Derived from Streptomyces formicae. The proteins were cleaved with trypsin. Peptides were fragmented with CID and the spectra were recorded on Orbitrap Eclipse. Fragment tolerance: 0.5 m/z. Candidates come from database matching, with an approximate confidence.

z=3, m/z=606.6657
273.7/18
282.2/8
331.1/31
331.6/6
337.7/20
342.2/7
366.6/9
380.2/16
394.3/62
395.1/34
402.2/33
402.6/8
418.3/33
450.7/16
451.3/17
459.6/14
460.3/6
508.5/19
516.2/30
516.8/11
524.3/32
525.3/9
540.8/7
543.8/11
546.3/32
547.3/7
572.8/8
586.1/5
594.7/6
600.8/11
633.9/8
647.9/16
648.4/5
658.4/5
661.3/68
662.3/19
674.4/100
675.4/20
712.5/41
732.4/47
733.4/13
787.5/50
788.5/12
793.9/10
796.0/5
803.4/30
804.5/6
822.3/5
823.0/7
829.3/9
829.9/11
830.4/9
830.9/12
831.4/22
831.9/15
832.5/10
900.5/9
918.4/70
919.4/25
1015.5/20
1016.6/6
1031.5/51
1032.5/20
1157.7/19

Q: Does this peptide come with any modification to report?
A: Yes (a TMTpro tag on the N-terminus).

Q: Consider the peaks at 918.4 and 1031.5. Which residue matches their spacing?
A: Measured gap 113.1 versus residue mass 113.1: a match to leucine or isoleucine (L/I).

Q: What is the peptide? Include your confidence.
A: (+304.21)-IQQILDAAHEYGR [very strong]

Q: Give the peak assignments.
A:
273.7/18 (b_2(2+))
282.2/8 (none)
331.1/31 (y_5(2+))
331.6/6 (none)
337.7/20 (none)
342.2/7 (none)
366.6/9 (y_6(2+))
380.2/16 (none)
394.3/62 (none)
395.1/34 (none)
402.2/33 (y_7(2+))
402.6/8 (none)
418.3/33 (b_1)
450.7/16 (y_8-18(2+) or b_5(2+))
451.3/17 (none)
459.6/14 (y_8(2+))
460.3/6 (none)
508.5/19 (b_6(2+))
516.2/30 (y_9(2+))
516.8/11 (none)
524.3/32 (y_4)
525.3/9 (y_4 isotope)
540.8/7 (none)
543.8/11 (b_7(2+))
546.3/32 (b_2)
547.3/7 (b_2 isotope)
572.8/8 (y_10(2+))
586.1/5 (none)
594.7/6 (none)
600.8/11 (precursor-18(3+))
633.9/8 (none)
647.9/16 (b_9(2+))
648.4/5 (none)
658.4/5 (none)
661.3/68 (y_5)
662.3/19 (y_5 isotope)
674.4/100 (b_3)
675.4/20 (b_3 isotope)
712.5/41 (b_10(2+))
732.4/47 (y_6)
733.4/13 (y_6 isotope)
787.5/50 (b_4)
788.5/12 (b_4 isotope)
793.9/10 (b_11(2+))
796.0/5 (none)
803.4/30 (y_7)
804.5/6 (y_7 isotope)
822.3/5 (b_12(2+))
823.0/7 (none)
829.3/9 (none)
829.9/11 (none)
830.4/9 (none)
830.9/12 (none)
831.4/22 (none)
831.9/15 (none)
832.5/10 (none)
900.5/9 (b_5)
918.4/70 (y_8)
919.4/25 (y_8 isotope)
1015.5/20 (b_6)
1016.6/6 (b_6 isotope)
1031.5/51 (y_9)
1032.5/20 (y_9 isotope)
1157.7/19 (b_8)

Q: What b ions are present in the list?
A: b1, b2, b3, b4, b5, b6, b7, b8, b9, b10, b11 and b12.